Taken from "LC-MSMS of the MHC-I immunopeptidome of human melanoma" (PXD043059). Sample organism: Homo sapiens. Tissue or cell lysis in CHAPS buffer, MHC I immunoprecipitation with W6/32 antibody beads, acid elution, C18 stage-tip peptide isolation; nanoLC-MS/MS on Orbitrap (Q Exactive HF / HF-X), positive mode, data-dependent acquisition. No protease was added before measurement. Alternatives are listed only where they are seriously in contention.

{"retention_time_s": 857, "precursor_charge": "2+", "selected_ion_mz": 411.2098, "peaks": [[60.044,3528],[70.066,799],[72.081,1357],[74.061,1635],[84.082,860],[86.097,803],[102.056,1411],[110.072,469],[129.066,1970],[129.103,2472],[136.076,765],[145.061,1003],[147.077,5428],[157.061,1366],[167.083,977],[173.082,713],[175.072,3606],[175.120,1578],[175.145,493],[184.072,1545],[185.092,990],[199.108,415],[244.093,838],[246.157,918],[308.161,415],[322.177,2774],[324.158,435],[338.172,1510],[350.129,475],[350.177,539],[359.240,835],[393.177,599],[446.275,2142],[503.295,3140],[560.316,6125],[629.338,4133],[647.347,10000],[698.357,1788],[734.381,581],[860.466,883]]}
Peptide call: SSSGGSIAR, 0.99
PTMs: none
Bond coverage: 8 of 8
Organism: Homo sapiens
Precursor neutral mass: 820.405 Da
Residues whose order the peaks leave open: none
Peaks accounted for: 60.044 a1, 86.097 Imm-L/I, 145.061 internal-SG, 147.077 a2, 157.061 b2-H2O, 175.072 b2, 175.120 y1, 244.093 b3-H2O, 246.157 y2, 359.240 y3, 446.275 y4, 503.295 y5, 560.316 y6, 629.338 y7-H2O, 647.347 y7, 734.381 y8